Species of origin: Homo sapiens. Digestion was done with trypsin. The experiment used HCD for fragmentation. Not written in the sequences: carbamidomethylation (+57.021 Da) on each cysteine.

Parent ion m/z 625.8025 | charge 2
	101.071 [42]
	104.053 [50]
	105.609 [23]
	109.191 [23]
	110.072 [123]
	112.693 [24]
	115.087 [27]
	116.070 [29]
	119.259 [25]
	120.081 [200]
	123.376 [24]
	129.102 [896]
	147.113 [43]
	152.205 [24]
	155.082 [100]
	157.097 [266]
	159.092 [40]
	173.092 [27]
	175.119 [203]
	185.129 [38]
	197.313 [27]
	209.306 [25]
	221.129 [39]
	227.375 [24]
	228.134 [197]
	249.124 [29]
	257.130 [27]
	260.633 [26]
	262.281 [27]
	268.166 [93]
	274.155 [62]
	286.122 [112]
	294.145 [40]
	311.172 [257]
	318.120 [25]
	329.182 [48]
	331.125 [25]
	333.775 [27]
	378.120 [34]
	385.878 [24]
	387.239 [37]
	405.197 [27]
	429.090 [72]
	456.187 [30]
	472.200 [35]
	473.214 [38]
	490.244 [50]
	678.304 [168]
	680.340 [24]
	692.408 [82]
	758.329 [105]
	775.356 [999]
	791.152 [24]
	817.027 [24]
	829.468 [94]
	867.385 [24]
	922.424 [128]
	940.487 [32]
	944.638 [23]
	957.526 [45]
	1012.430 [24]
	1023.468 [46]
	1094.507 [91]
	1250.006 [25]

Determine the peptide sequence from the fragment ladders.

In neutral form, the 2+ precursor at m/z 625.8025 has a mass of 1249.590 Da.

The y series is read from the C-terminus and starts from water plus a proton (19.018):
y1 175.119: +156.101 = R
y3 490.244: +315.125 = perhaps E + W (order unknown)
y5 678.304: +188.060 = perhaps G + M, or S + T (order unknown)
y6 775.356: +97.052 = P
y7 922.424: +147.068 = F
y8 1023.468: +101.044 = T
y9 1094.507: +71.039 = A
Mass difference, last y ion to MH+: 156.09 = perhaps R, or G + V (order unknown)

Reading from the N-terminal end, the b series starts at a proton (1.007):
b? 157.097: +156.090 = perhaps R, or G + V (order unknown)
b? 228.134: +71.037 = A
b? 329.182: +101.048 = T

So far the sequence reads [156.090 Da]ATFP[188.060 Da][315.125 Da]R, with masses in place of the unread parts.

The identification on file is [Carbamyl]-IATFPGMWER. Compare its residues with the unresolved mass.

[Carbamyl]-I accounts for the 156.090 gap (calc. 156.090).
GM accounts for the 188.060 gap (calc. 188.062).
WE accounts for the 315.125 gap (calc. 315.122).
Peptide mass: 1249.591 Da (calculated).

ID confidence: firm
Peak identities:
imm. M: 104.053
imm. F: 120.081
a1: 129.102
int PG: 155.082
b1: 157.097
imm. W: 159.092
int AT: 173.092
y1: 175.119
int TF-CO: 221.129
b2: 228.134
int TF: 249.124
int PGM: 286.122
b3-H2O: 311.172
b3: 329.182
int PGMW: 472.200
y3-NH3: 473.214
y3: 490.244
y5: 678.304
y6-NH3: 758.329
y6: 775.356
y7: 922.424
y8: 1023.468
y9: 1094.507